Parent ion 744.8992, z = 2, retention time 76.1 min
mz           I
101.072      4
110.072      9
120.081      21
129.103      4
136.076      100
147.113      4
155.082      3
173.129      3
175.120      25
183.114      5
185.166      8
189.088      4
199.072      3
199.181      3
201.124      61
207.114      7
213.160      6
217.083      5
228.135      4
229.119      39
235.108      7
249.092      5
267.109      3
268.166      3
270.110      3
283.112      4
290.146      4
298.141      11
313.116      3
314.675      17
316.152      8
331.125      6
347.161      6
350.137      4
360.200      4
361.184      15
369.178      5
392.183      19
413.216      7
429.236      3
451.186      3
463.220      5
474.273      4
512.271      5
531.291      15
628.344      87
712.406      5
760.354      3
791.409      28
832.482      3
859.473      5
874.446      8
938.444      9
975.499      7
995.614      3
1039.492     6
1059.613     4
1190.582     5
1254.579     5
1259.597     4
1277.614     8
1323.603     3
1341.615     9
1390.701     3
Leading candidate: DTNVQVLM[Oxidation]VLGAGR
Reliability: high, 90%
Not ruled out: nothing close
Calculated monoisotopic mass: 1487.7766 Da; Intensity explained: 21%; Backbone bonds with an ion: 6 of 13; Source protein: Protein arginine N-methyltransferase 5 (PRMT5, O14744); Location: 355-368; Taxon: Homo sapiens
Explained peaks:
175.120,y(1)
360.200,y(4)
832.482,y(8)
1059.613,y(10)
217.083,b(2)
331.125,b(3)
628.344,y(12)-NH3++
199.072,b(2)-H2O
313.116,b(3)-H2O
189.088,a(2)
101.072,immonium Q

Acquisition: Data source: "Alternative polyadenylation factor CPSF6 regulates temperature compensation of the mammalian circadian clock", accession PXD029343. Species: Homo sapiens. Sample conditions: strain: U-2 OS; material: cells. The digestion used trypsin. Acquisition details: instrument Q Exactive HF, fragmentation HCD.